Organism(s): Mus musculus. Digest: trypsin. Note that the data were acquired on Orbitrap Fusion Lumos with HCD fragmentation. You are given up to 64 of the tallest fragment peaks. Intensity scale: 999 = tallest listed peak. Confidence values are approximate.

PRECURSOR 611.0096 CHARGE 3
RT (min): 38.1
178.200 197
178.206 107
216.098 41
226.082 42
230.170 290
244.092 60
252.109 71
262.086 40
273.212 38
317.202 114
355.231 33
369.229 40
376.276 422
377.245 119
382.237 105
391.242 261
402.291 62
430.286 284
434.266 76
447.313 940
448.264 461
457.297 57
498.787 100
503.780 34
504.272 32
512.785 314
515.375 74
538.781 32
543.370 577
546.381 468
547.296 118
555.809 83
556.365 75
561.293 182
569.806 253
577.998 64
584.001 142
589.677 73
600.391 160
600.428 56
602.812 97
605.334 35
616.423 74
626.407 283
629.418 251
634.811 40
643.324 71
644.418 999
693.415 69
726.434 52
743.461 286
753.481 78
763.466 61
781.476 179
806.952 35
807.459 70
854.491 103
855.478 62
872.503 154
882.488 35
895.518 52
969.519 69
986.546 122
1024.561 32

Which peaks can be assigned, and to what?
644.42 b4
447.31 y2
543.37 b3
546.38 y3
448.26 b6(2+)
376.28 y1
512.79 b7(2+)
230.17 tag ion
743.46 y5-64
430.29 b2
626.41 b4-18
391.24 b5(2+)
569.81 b8(2+)
629.42 y4-64
561.29 b8-17(2+)
781.48 b5
872.50 y6-64
986.55 y7-64
317.20 b1
382.24 b5-18(2+)
753.48 a5
515.38 a3
616.42 a4
589.68 p-64(3+)
643.32 b9(2+)
252.11 int HN
807.46 y5
693.42 y4
402.29 a2
763.47 b5-18
244.09 int NE
895.52 b6
226.08 int NE-18
216.10 int NE-28
634.81 b9-17(2+)
262.09 int NM[+15.9949]
605.33 p-17(3+)
503.78 b7-18(2+)
1024.56 b7
504.27 b7-17(2+)

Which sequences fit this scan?
1) [+229.1629]-SLLTHNENM[+15.9949]VAK[+229.1629] 99%

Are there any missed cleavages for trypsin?
Missed sites: 0.

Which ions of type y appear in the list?
y1, y2, y3, y4 and y5.

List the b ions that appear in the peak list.
b1, b2, b3, b4, b5, b6, b7, b8 and b9.